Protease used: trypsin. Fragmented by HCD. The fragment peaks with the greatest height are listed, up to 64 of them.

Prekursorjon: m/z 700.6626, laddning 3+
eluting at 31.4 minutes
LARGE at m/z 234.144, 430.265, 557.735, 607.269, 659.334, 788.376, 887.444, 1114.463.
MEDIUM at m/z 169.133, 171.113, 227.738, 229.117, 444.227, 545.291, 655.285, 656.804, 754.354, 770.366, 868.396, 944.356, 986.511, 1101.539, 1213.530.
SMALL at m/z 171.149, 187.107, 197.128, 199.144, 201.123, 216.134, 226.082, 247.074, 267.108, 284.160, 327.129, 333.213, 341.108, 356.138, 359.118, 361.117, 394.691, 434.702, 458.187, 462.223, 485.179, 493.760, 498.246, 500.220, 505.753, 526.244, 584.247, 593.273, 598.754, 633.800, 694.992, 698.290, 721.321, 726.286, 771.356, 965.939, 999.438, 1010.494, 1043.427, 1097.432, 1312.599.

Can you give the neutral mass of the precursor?
Neutral mass = 3 × (m/z − 1.00728) = 2098.966 Da.

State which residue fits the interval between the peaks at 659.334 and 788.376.
Gap of 129.042 observed, consistent with residue mass 129.043 for glutamate (E).

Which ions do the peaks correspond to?
234.144 = y2, 333.213 = y3, 430.265 = y4, 545.291 = y5, 659.334 = y6, 788.376 = y7, 394.691 = y7^2+, 887.444 = y8, 444.227 = y8^2+, 986.511 = y9, 493.760 = y9^2+, 1101.539 = y10, 171.113 = b2, 526.244 = b5, 655.285 = b6, 754.354 = b7, 868.396 = b8, 434.702 = b8^2+, 999.438 = b9, 500.220 = b9^2+, 1114.463 = b10, 557.735 = b10^2+, 1213.530 = b11, 607.269 = b11^2+, 1312.599 = b12, 656.804 = b12^2+, 721.321 = b13^2+, 216.134 = y2-18, 770.366 = y7-18, 771.356 = y7-17, 1097.432 = b10-17, 598.754 = b11-17^2+, 498.246 = a5, 694.992 = p-17^3+, 169.133 = internal PV-28, 171.149 = internal VV-28, 187.107 = internal VS, 197.128 = internal PV, 199.144 = internal VV, 201.123 = internal EV-28, 229.117 = internal EV, 247.074 = internal MD, 267.108 = internal HE, 284.160 = internal PVS, 327.129 = internal NDP, 341.108 = internal END-18, 356.138 = internal SMH, 359.118 = internal END, 361.117 = internal NMD, 458.187 = internal VEND, 485.179 = internal SMHE

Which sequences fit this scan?
#1 AVSMHEVNMDVVENDPVSK (prob. 0.99)